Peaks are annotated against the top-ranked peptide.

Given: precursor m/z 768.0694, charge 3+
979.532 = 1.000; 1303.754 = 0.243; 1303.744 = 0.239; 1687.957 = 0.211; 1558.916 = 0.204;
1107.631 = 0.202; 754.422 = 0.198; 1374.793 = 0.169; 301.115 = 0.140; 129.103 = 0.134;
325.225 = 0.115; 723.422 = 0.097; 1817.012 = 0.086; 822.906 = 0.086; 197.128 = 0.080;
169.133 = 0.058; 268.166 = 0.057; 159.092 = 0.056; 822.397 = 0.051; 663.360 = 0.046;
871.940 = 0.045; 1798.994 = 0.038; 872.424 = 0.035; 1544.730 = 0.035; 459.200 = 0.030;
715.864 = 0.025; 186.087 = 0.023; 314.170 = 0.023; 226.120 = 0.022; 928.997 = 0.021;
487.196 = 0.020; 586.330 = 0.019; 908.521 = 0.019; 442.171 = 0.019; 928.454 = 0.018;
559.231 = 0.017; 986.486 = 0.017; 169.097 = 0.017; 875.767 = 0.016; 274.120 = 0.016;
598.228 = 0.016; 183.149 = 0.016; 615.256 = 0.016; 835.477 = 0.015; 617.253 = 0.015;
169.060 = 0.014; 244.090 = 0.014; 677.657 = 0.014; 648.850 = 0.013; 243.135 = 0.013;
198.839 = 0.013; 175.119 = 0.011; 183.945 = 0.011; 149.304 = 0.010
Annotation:
175.119: y1
586.330: y6
754.422: y8
979.532: y10
1107.631: y11
1303.744: y13
1374.793: y14
723.422: y15++
1558.916: y16
1687.957: y17
908.521: y18++
186.087: b2
301.115: b3
487.196: b4
615.256: b5
835.477: y17-H2O++
1798.994: y18-NH3
169.060: b2-NH3
598.228: b5-NH3
459.200: a4
169.097: internal-AP
169.133: internal-PV-CO
197.128: internal-PV
226.120: internal-PQ
243.135: internal-EL
268.166: internal-APV
314.170: internal-ELA
325.225: internal-PVK
159.092: immonium W
Match: ANDWQELAAPVKPQPAAAATPR (99%)
Mods: none
Elemental formula: C102H160N30O31
Theoretical neutral mass: 2301.1866 Da
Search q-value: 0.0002
From protein: Uncharacterized protein LOC113504329 (LOC113504329, A0A7E5WNR9)
Position in protein: 1053-1074
Protein's organism: Trichoplusia ni

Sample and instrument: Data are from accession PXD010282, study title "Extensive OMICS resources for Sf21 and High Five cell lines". The study's record names Spodoptera frugiperda and Trichoplusia ni. Experimental condition: strain: High Five; material: cells; extract: tryptic peptides, high pH reversed-phase prefractionated; method: MaxQuant Andromeda peak list, HCD FTMS. The peptides come from proteins digested with trypsin. The peak lists were processed by MaxQuant, which moves fragments of known charge to their 1+ m/z.